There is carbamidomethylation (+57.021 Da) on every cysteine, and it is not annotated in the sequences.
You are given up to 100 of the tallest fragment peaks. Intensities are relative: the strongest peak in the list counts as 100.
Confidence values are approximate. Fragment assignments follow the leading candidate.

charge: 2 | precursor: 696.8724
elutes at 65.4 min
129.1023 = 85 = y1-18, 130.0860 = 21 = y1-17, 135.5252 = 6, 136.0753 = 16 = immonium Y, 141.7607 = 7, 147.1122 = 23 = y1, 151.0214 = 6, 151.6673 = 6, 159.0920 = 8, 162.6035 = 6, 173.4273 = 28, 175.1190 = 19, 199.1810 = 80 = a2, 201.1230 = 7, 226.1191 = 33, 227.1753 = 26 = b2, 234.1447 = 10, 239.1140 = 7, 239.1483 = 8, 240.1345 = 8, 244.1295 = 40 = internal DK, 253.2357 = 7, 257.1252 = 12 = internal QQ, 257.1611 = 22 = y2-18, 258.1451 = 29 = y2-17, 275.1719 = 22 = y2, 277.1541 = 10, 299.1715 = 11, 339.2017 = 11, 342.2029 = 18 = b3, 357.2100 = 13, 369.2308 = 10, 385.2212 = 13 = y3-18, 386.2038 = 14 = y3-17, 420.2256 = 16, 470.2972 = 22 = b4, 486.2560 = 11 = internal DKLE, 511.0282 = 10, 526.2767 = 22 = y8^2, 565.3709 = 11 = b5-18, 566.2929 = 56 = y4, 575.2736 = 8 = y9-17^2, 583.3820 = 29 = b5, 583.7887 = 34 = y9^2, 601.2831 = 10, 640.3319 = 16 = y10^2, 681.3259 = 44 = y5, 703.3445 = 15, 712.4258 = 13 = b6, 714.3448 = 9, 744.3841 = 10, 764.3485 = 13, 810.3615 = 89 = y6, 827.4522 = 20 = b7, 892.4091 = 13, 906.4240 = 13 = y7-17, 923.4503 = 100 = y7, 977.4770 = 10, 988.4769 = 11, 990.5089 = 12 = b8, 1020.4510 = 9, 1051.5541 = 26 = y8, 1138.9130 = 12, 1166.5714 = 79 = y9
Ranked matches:
#1 ILDKLEDYQQK, probability 99%
Modifications: none
Mass error: +0.4 ppm
Bonds covered: 10 of 10
Protein match: Nuclear pore complex protein Nup160 (NUP160, Q12769)
Location: 1412-1422
Measured neutral mass: 1391.730 Da
Order not shown by the fragments: none

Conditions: The origin of the sample is Homo sapiens. The sample: strain: HEK293T; material: cells; genotype: 3x-FLAG-viperin overexpression; treatment: anti-FLAG pull-down; extract: anti-FLAG immunoprecipitation. The proteins underwent trypsin digestion. MS/MS on Orbitrap Fusion, fragmentation by HCD.